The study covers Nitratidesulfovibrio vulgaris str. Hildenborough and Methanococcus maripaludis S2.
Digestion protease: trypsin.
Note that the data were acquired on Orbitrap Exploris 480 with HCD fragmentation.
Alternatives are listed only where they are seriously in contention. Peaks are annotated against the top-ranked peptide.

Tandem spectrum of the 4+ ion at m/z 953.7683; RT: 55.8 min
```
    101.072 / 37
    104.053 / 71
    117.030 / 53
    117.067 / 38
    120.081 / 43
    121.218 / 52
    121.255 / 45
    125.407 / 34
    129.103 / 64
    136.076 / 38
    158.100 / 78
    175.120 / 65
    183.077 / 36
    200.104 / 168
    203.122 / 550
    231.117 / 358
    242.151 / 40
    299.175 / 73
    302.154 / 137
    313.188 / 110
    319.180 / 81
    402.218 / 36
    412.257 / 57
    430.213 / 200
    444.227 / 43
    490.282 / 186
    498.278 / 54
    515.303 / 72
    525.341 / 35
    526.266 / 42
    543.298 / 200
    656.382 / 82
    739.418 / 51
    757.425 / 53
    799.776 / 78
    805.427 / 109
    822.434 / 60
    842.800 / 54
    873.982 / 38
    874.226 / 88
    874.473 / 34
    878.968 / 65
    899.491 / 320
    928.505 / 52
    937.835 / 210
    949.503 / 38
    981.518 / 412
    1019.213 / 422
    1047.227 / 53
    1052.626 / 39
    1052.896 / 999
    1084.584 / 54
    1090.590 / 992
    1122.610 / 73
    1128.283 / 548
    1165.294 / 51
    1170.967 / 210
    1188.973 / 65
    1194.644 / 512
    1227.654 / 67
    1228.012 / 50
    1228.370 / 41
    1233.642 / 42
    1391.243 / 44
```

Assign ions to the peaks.
175.120 (y1 +R), 490.282 (y4 +MAL), 805.427 (y7 +SID), 822.434 (y15++), 878.968 (y16++ +I), 928.505 (y17++ +V), 799.776 (y22+++), 899.491 (y25+++ +GLE), 937.835 (y26+++ +D), 981.518 (y27+++ +M), 1019.213 (y28+++ +L), 1052.896 (y29+++ +T), 1090.590 (y30+++ +L), 1128.283 (y31+++ +L), 1170.967 (y32+++ +Q), 1194.644 (y33+++ +A), 231.117 (b2 +MV), 302.154 (b3 +A), 430.213 (b4 +Q), 543.298 (b5 +L), 656.382 (b6 +L), 757.425 (b7 +T), 526.266 (b5-NH3), 739.418 (b7-H2O), 203.122 (a2), 402.218 (a4), 515.303 (a5), 949.503 (prec-NH3++++), 200.104 (int AQ), 242.151 (int QL), 299.175 (int VAQ), 313.188 (int AQL), 412.257 (int VAQL), 101.072 (imm Q), 104.053 (imm M)

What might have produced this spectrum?
* MVAQLLTLMDGLESRGQLVILAATNRPDSIDMALR, 99%

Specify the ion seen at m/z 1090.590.
m/z: 1090.590 | Ion: y30+++ | Description: the last 30 residues (LTLMDGLESRGQLVILAATNRPDSIDMALR), charge 3+

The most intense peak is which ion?
m/z 1052.896 is identified as y29+++, representing the last 29 residues (TLMDGLESRGQLVILAATNRPDSIDMALR), charge 3+.